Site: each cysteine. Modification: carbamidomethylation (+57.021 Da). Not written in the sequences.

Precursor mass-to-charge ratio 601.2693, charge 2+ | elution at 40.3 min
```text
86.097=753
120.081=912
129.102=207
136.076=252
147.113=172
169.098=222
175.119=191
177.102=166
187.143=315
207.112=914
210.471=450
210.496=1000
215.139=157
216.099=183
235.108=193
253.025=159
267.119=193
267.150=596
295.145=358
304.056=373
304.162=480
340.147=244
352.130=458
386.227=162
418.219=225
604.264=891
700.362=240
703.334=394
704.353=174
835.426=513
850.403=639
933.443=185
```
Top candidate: GFM(+15.99)FVGQDER (confidence 99%)
Modifications: oxidation on M3; Chemical formula: C52H76N14O17S; Mass error: +0.6 ppm; Cleavages seen: 5 of 9; Species: Toxoplasma gondii; Measured neutral mass: 1200.524 Da
Peak identities:
* 120.081 = Imm-F
* 175.119 = y1
* 177.102 = a2
* 304.162 = y2
* 352.130 = b3
* 604.264 = y5
* 703.334 = y6
* 850.403 = y7
* 933.443 = y8-CH4SO

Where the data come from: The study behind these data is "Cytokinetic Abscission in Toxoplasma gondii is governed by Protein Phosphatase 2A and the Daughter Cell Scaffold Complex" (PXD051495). Sample species: Toxoplasma gondii. Enzyme used for proteolysis: trypsin. The instrument in this experiment was Q Exactive HF.